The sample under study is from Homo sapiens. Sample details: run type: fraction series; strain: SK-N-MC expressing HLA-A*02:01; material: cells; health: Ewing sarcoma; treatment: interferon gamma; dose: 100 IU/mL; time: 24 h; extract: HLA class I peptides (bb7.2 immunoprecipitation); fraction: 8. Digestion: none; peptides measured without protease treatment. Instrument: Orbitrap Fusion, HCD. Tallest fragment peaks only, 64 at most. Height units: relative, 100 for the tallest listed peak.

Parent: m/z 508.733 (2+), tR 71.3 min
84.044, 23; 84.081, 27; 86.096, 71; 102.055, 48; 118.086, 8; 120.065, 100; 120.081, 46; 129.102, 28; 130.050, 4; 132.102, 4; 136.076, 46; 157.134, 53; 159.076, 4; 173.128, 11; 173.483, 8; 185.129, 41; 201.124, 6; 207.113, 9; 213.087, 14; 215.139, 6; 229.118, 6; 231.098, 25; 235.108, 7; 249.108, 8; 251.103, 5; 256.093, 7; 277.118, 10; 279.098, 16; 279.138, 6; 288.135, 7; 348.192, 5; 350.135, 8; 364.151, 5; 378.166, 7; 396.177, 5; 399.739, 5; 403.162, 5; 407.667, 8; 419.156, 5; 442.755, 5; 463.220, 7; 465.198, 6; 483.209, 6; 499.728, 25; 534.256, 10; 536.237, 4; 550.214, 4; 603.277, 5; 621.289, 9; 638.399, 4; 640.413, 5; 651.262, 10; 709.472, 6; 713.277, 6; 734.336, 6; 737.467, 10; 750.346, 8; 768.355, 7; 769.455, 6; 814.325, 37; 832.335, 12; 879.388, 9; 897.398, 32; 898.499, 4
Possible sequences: {"ALYDASFET": "near certain, 99%"}
PTMs: none
Chemical formula: C46H65N9O17
Theoretical neutral mass: 1015.4498 Da
Protein: Destrin (DSTN, P60981)
Protein positions: 83-91
Order not shown by the fragments: A1-L2
Fragment ions:
mz,ion
84.04,imm(E-H2O)
86.10,imm(L/I)
102.06,y1-H2O+
120.07,y1+
120.08,imm(F)
136.08,imm(Y)
157.13,a2+
159.08,int. AS
185.13,b2+
207.11,int. SF-CO
231.10,y2-H2O+
235.11,int. SF
249.11,y2+
251.10,int. YD-CO
277.12,int. FE
279.10,int. YD
348.19,b3+
350.14,int. YDA
364.15,int. SFE
378.17,y3-H2O+
396.18,y3+
463.22,b4+
465.20,y4-H2O+
483.21,y4+
499.73,precursor-H2O++
534.26,b5+
536.24,y5-H2O+
603.28,b6-H2O+
621.29,b6+
651.26,y6-H2O+
750.35,b7-H2O+
768.36,b7+
814.33,y7-H2O+
832.34,y7+
879.39,b8-H2O+
897.40,b8+